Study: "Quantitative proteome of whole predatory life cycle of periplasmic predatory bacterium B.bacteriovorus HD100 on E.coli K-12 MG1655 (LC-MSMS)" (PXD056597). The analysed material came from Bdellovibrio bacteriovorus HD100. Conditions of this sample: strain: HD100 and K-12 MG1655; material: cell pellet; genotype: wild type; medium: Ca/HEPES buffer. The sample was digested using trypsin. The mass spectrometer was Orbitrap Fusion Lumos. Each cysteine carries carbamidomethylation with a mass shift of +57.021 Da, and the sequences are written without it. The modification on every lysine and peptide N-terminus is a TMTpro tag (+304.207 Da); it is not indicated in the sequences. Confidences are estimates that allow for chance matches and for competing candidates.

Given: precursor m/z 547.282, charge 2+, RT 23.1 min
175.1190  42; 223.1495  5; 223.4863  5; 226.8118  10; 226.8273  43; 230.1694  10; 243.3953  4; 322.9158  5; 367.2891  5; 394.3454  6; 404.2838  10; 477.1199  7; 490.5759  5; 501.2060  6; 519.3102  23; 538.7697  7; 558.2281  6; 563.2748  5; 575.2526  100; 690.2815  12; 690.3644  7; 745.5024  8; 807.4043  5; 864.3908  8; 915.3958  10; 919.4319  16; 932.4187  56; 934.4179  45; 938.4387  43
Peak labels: y5+ (575.2526), y1+ (175.1190), b2+ (519.3102), y6+ (690.2815), b1+ (404.2838), p-NH3++ (538.7697), y4-NH3+ (501.2060), y5-NH3+ (558.2281)
Top candidate: VDGNNDR (prob. 95%)
Matched intensity: 40% | From protein: Outer membrane protein beta-barrel domain-containing protein (Bd3894, Q6MGN0) | Residues: 205-211 | Residues whose order the peaks leave open: G3-D6